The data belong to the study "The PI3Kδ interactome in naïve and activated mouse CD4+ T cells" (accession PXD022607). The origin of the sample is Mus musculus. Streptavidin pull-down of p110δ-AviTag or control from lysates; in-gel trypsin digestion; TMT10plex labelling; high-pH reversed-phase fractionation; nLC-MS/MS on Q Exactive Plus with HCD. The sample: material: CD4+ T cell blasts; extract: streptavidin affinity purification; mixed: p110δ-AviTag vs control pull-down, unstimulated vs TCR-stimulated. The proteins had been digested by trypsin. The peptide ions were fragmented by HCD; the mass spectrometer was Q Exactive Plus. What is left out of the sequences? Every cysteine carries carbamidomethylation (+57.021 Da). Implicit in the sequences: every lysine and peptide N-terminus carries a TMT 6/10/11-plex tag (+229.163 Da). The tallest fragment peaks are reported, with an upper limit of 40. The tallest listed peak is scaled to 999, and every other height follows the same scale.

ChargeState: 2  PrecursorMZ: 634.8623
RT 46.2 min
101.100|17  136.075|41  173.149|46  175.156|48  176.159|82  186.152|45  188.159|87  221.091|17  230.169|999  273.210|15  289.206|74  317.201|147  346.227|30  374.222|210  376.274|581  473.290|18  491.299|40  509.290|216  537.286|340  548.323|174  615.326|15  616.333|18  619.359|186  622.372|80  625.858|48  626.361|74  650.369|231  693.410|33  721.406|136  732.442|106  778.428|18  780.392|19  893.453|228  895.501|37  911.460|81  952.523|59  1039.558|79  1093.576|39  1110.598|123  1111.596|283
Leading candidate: SGYLAGDK - very strong
Chemical formula: C51[13C]8H95N11[15N]2O17
Calculated mass: 1267.7178 Da
Precursor mass error: -6.1 ppm
Intensity explained: 81%
Backbone bonds with an ion: 7 of 7
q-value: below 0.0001
Protein match: Moesin (Msn, P26041)
Location: 144-151
Measured neutral mass: 1267.710 Da
Residues whose order the peaks leave open: none
Interpreted peaks: Imm-Y = 136.08; GY internal = 221.09; tag ion = 230.17; a1 = 289.21; b1 = 317.20; a2 = 346.23; b2 = 374.22; y1 = 376.27; y2-H2O = 473.29; y2 = 491.30; a3 = 509.29; b3 = 537.29; y3 = 548.32; y4 = 619.36; a4 = 622.37; p-H2O 2+ = 625.86; p-H2O 2+ 13C = 626.36; b4 = 650.37; a5 = 693.41; b5 = 721.41; y5 = 732.44; b6 = 778.43; b7 = 893.45; y6 = 895.50; y7 = 952.52